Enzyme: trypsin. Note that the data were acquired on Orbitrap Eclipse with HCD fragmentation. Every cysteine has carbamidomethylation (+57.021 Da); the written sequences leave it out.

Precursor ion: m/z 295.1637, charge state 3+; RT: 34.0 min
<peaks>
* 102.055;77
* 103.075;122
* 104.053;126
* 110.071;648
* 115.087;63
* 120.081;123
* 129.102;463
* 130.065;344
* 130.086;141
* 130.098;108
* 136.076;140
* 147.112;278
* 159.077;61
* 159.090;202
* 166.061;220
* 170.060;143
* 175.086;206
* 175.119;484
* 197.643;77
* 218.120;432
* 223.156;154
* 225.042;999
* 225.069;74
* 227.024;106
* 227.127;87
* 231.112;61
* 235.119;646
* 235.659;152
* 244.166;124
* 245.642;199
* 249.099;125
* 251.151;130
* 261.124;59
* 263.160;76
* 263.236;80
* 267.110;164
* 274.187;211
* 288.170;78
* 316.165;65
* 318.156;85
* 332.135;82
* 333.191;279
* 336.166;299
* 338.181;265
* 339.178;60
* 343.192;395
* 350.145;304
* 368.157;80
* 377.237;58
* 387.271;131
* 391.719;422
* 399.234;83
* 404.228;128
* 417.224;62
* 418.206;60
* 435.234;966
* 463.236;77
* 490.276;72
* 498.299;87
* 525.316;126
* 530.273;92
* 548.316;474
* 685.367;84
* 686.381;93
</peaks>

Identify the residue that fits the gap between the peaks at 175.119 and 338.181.
The step is 163.062; tyrosine (Y) has residue mass 163.063 and matches it.

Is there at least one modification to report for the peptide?
No, none to report.

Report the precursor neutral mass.
The calculation (m/z − 1.00728) × 3 returns 882.469 Da.

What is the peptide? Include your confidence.
TPHIPYR (99%)

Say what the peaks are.
110.071: H immonium | 136.076: Y immonium | 175.119: y1+ | 218.120: y3++ | 318.156: b3-H2O+ | 336.166: b3+ | 338.181: y2+ | 343.192: y5++ | 391.719: y6++ | 417.224: y3-H2O+ | 418.206: y3-NH3+ | 435.234: y3+ | 548.316: y4+

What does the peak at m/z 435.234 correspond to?
At m/z 435.234 the ion is y3+, which denotes the last 3 residues (PYR), charge 1+.

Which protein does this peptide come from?
Kinesin-like protein KIF11 (LOC113839111, A0A9J7HDL4), residues 306 to 312.